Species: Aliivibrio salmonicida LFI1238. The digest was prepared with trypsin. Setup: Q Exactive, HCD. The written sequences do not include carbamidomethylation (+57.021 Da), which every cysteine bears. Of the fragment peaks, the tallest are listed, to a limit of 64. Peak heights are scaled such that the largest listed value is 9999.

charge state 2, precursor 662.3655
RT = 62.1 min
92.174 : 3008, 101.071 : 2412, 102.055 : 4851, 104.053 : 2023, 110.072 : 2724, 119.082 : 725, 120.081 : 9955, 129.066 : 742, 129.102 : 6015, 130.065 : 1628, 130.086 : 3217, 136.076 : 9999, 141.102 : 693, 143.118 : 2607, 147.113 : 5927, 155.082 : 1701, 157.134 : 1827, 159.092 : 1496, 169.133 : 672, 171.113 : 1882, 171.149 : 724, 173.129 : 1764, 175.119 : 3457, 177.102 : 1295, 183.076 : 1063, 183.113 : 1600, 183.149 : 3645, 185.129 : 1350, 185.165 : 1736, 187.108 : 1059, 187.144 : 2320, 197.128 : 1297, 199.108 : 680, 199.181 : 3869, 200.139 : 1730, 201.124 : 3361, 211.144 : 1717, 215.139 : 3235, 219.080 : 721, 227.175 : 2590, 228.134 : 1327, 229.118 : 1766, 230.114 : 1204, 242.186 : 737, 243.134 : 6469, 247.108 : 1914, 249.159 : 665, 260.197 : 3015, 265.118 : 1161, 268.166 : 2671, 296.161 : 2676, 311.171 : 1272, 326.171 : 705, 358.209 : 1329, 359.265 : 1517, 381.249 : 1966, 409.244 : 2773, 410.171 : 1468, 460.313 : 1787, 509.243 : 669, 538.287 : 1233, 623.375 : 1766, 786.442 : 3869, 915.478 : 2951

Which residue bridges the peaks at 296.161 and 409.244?
The gap is 113.083, which matches leucine or isoleucine (L/I), residue mass 113.084.

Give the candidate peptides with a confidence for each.
[-17.0265]-QAILEYYTVLK
Confidence: 99%

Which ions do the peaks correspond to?
101.071	imm Q
102.055	imm E
129.102	y1-H2O
130.086	y1-NH3
136.076	imm Y
147.113	y1
155.082	a2
183.076	b2
242.186	y2-H2O
260.197	y2
268.166	a3
296.161	b3
359.265	y3
381.249	a4
409.244	b4
460.313	y4
538.287	b5
623.375	y5
786.442	y6
915.478	y7

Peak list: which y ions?
y1, y2, y3, y4, y5, y6 and y7.

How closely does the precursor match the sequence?
The theoretical value, m/z 662.3634, yields a relative error of +3.2 ppm.

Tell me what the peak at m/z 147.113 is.
The identity of the m/z 147.113 peak is y1: the last residue (K), charge 1+.

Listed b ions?
b2, b3, b4 and b5.